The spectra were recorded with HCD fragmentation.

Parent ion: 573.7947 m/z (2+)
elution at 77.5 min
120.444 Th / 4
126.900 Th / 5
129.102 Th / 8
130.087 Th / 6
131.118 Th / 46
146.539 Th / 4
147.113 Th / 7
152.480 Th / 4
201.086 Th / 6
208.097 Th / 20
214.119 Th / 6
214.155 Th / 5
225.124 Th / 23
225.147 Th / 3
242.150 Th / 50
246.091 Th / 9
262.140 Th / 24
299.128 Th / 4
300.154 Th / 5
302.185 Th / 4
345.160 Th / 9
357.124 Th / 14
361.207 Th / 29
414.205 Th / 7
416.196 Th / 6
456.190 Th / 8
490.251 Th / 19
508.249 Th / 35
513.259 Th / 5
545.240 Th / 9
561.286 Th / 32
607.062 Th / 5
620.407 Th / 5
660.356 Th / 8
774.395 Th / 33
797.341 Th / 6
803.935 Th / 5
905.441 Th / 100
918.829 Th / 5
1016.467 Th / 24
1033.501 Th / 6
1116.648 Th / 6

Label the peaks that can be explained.
y1 +K 147.113
y2 +D 262.140
y3 +V 361.207
y4 +E 490.251
y5 +A 561.286
y6 +V 660.356
y7 +N 774.395
y8 +M 905.441
y9 +Q 1033.501
b2 +IQ 242.150
y1-18 129.102
y1-17 130.087
y9-17 1016.467
y9-18(2+) 508.249
b2-17 225.124
a2 214.155
AE internal 201.086
NV internal 214.119
MN internal 246.091
VAE internal 300.154
MNV internal 345.160
MNVA internal 416.196

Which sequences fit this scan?
* IQMNVAEVDK (confidence 99%)

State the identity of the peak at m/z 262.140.
The ion at m/z 262.140 is y2, corresponding to the last 2 residues (DK), charge 1+.

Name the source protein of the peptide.
Small ribosomal subunit protein eS21 (RPS21, P63220), residues 32 to 41.

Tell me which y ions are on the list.
y1, y2, y3, y4, y5, y6, y7, y8 and y9.